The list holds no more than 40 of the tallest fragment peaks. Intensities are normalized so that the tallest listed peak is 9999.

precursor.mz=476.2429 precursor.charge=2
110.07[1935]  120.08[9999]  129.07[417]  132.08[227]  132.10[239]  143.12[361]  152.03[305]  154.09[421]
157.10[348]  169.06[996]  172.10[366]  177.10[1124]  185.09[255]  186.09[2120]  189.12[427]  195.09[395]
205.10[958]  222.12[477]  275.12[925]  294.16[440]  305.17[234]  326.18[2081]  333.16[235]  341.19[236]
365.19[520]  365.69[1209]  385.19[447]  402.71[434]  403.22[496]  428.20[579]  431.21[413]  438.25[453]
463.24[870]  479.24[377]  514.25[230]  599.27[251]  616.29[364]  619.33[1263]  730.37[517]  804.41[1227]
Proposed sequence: FGQGVHHGL (prob. 99%)
Chemical formula: C43H62N14O11
Mass error: -1.1 ppm
Explained intensity: 77%
Protein's organism: Homo sapiens
Neutral mass: 950.471 Da
Order taken from the database: G4-V5
Assigned peaks:
110.07[1935] [imm. H]  120.08[9999] [imm. F]  129.07[417] [?]  132.08[227] [?]  132.10[239] [y1+]  143.12[361] [?]  152.03[305] [?]  154.09[421] [?]
157.10[348] [internal GV]  169.06[996] [?]  172.10[366] [?]  177.10[1124] [a2+]  185.09[255] [?]  186.09[2120] [internal GQ]  189.12[427] [y2+]  195.09[395] [internal HG]
205.10[958] [b2+]  222.12[477] [?]  275.12[925] [internal HH]  294.16[440] [internal GVH]  305.17[234] [?]  326.18[2081] [y3+]  333.16[235] [b3+]  341.19[236] [?]
365.19[520] [?]  365.69[1209] [y7-NH3++]  385.19[447] [?]  402.71[434] [y8++]  403.22[496] [?]  428.20[579] [?]  431.21[413] [internal GVHH]  438.25[453] [?]
463.24[870] [y4+]  479.24[377] [?]  514.25[230] [?]  599.27[251] [?]  616.29[364] [?]  619.33[1263] [y6+]  730.37[517] [y7-NH3+]  804.41[1227] [y8+]

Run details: Source organism: Homo sapiens. Sample details: material: sweat. Frag. method: HCD.